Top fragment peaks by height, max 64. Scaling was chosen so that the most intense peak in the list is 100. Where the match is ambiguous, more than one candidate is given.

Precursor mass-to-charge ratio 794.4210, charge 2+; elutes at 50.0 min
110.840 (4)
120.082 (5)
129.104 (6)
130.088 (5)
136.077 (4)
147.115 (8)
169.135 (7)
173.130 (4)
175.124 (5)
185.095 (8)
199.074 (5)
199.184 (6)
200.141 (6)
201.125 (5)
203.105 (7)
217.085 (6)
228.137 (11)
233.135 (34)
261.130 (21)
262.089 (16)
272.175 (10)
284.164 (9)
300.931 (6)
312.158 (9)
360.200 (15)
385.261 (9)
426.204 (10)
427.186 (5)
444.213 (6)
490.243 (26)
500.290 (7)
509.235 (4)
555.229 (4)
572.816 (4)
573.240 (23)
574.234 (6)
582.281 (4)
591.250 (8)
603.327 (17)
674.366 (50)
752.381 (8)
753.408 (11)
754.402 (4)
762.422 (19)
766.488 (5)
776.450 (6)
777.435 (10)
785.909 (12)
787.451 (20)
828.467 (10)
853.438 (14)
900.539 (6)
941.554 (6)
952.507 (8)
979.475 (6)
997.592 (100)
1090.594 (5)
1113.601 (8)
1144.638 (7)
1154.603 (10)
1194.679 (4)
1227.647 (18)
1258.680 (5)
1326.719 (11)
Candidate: ESINM[Oxidation]PLIALGGSNR (confidence 0.99)
PTMs: oxidation on M5; Chemical formula: C66H114N20O23S; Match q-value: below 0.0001; Residues the ladder does not order: E1-S2, G11-N14
Assignments: 173.130 is int SI-CO, 175.124 is y1, 199.074 is b2-H2O, 200.141 is int IN-CO, 201.125 is int SI, 217.085 is b2, 228.137 is int IN, 262.089 is int NM[Oxidation], 312.158 is b3-H2O, 426.204 is b4-H2O, 427.186 is b4-NH3, 444.213 is b4, 490.243 is y5, 572.816 is y11 2+, 573.240 is b5-H2O, 591.250 is b5, 603.327 is y6, 674.366 is y7, 762.422 is precursor-CH4SO 2+, 785.909 is precursor-NH3 2+, 787.451 is y8, 900.539 is y9, 997.592 is y10, 1144.638 is y11, 1194.679 is y12-CH4SO, 1258.680 is y12
Likely co-fragmented peptide: M[Oxidation]IVNGDISQIDLPR (2+, m/z 793.92): 261.130 is b2, 272.175 is y2, 360.200 is b3, 385.261 is y3, 500.290 is y4, 828.467 is y7, 941.554 is y8, 1113.601 is y10, 1227.647 is y11, 1326.719 is y12

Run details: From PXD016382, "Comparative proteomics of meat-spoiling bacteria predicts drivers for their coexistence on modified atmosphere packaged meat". Sample conditions: material: bacterial cells; medium: meat simulation medium; time: exponential growth phase. The proteins had been digested by trypsin. Spectra were recorded on Q Exactive HF-X using HCD fragmentation.